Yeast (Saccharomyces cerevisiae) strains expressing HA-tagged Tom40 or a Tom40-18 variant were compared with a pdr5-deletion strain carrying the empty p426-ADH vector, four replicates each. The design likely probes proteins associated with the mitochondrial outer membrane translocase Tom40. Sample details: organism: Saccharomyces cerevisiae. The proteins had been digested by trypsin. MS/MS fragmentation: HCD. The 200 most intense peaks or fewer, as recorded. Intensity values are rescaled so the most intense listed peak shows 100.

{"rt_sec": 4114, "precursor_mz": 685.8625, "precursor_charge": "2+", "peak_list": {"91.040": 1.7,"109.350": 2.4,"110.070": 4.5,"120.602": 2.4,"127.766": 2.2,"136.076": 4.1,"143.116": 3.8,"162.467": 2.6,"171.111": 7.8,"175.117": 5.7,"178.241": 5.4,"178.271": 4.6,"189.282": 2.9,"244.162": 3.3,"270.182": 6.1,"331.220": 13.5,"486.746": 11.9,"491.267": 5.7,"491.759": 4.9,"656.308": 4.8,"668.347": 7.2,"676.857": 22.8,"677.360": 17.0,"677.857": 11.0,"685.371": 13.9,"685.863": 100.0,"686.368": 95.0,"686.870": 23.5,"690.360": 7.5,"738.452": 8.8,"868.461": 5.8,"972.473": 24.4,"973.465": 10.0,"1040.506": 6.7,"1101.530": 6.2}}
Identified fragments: {"175.117": "y1 +R", "331.220": "y2 +R", "491.267": "y8++", "656.308": "b5", "868.461": "b7 +VI", "1040.506": "b9 +GD", "676.857": "precursor-H2O++", "685.863": "precursor++", "270.182": "int(VIG)", "110.070": "imm(H)", "677.360": "precursor-H2O++ isotope", "677.857": "precursor-H2O++ 2nd isotope", "686.368": "precursor++ isotope", "686.870": "precursor++ 2nd isotope"}
Matches:
1. EFIHEVIGDRR [0.99]
Modifications: none | Molecular formula: C60H95N19O18 | Theoretical neutral mass: 1369.7102 Da | Share of listed intensity explained: 70% | Bonds covered: 5 of 10 | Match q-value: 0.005 | Observed mass: 1369.710 Da | Stretches of unproven order: E1-I3, H4-E5, V6-I7, G8-D9